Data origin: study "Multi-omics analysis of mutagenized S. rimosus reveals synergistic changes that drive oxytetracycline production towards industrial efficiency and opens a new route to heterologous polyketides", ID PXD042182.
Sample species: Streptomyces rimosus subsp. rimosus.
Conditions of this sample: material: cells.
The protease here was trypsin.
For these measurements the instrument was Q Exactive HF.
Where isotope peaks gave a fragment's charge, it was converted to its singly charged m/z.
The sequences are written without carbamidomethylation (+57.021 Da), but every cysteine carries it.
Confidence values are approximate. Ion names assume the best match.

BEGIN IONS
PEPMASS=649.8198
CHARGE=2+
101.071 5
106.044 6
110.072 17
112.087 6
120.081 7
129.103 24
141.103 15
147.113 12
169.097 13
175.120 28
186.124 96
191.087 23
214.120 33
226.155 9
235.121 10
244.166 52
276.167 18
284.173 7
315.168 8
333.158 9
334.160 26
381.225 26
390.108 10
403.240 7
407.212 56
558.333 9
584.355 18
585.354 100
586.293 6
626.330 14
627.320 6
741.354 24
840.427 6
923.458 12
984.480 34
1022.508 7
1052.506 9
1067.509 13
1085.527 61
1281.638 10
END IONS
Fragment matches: 147.113 [y1 +K] | 284.173 [y2 +H] | 381.225 [y3 +P] | 626.330 [y6 +SAS] | 741.354 [y7 +D] | 840.427 [y8 +V] | 984.480 [y10 +GS] | 1085.527 [y11 +T] | 214.120 [b2 +NV] | 315.168 [b3 +T] | 129.103 [y1-H2O] | 1067.509 [y11-H2O] | 186.124 [a2] | 235.121 [int. PH] | 110.072 [H immonium]
Sequence: NVTGSVDSASPHK 0.99
Modified residues: none; Calculated monoisotopic mass: 1297.6262 Da; Error: -0.9 ppm; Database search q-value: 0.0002; Protein: DUF4097 domain-containing protein (SRIMR7_28150, A0ABY3Z985); Taxon: Streptomyces rimosus; Stretches of unproven order: N1-V2, G4-S5, S8-S10